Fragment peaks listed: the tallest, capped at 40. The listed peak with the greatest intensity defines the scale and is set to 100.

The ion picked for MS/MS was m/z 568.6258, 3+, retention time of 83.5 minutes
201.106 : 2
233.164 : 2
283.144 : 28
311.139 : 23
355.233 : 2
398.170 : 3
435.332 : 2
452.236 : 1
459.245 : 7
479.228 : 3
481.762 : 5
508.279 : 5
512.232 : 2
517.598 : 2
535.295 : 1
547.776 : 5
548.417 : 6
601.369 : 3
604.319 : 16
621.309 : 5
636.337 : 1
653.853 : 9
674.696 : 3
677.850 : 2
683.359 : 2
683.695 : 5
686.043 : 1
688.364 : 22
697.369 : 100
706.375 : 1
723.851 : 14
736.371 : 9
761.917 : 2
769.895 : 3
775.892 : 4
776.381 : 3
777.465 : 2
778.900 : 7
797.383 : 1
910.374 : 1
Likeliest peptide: FYSVIYDAVEDVRK (good, 90%)
PTMs: none
Chemical formula: C79H118N18O24
Error: -0.6 ppm
Explained intensity: 69%
Bonds covered: 5 of 13
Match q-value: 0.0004
Stretches of unproven order: Y6-K14
Ion assignments: y12 2+ 697.369, a2 283.144, b2 311.139, y12-H2O 2+ 688.364, y10 2+ 604.319, y11 2+ 653.853, y13 2+ 778.900, y9 2+ 547.776, b4-H2O 479.228, y13-H2O 2+ 769.895, b3 398.170

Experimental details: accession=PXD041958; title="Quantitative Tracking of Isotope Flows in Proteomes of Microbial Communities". Sample details: organism: acid mine drainage microbial community; material: biofilm; time: time point 0; setting: laboratory bioreactor, 40 °C, aerobic. Digestion of the proteins employed trypsin. MS2 spectra: CID, acquired on LTQ Orbitrap Velos.